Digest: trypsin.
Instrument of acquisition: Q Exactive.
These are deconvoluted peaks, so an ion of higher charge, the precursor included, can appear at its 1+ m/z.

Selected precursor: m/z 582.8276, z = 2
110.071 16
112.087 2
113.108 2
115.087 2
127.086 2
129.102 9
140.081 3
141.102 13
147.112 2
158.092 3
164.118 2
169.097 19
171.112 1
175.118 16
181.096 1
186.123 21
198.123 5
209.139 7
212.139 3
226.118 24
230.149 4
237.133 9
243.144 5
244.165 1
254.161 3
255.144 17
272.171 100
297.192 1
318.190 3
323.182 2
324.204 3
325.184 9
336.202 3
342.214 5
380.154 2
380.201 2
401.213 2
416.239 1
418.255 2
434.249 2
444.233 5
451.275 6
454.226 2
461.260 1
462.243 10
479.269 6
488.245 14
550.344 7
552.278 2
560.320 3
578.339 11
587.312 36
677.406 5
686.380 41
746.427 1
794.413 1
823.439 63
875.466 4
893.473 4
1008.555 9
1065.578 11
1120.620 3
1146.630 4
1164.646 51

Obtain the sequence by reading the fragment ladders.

Precursor record: m/z 582.8276 | charge 2+ | neutral mass 1163.641 Da.

y ladder, read from the C-terminal end, beginning with water plus a proton (19.018):
y1 175.118: +156.100 = R
y2 272.171: +97.053 = P
y3 401.213: +129.042 = E
y4 488.245: +87.032 = S
y5 587.312: +99.067 = V
y6 686.380: +99.068 = V
y7 823.439: +137.059 = H
y8 1008.555: +185.116 = K(+57.02)
y9 1065.578: +57.023 = G
Last y -> MH+ (whole peptide): 99.07 = V

b series, N-terminal residue first, counted from a proton (1.007):
b(n) 342.214: +341.207 = residues left unassigned
b(n) 479.269: +137.055 = H
b(n) 578.339: +99.070 = V
b(n) 677.406: +99.067 = V
b(n) 893.473: +216.067 = a gap (could be D + T, or E + S, in either order)
Between the last b ion and the whole peptide (MH+ - H2O): 253.16 = a gap (could be P + R, in either order)

We match the spectrum to VGK(cam)HVVSEPR, calculated mass 1163.641 Da.

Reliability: 90%
Peak labels: 110.07 imm. H, 112.09 imm. R-NH3, 129.10 a2, 158.09 y1-NH3, 175.12 y1, 209.14 int. HV-CO, 237.13 int. HV, 243.14 int. GK(cam), 254.16 y2-H2O, 255.14 y2-NH3, 272.17 y2, 323.18 int. K(cam)H, 324.20 b3-H2O, 325.18 b3-NH3, 336.20 int. HVV, 342.21 b3, 380.20 int. GK(cam)H, 401.21 y3, 451.28 a4, 461.26 b4-H2O, 462.24 b4-NH3, 479.27 b4, 488.25 y4, 550.34 a5, 578.34 b5, 587.31 y5, 677.41 b6, 686.38 y6, 746.43 b7-H2O, 823.44 y7, 875.47 b8-H2O, 893.47 b8, 1008.56 y8, 1065.58 y9, 1164.65 parent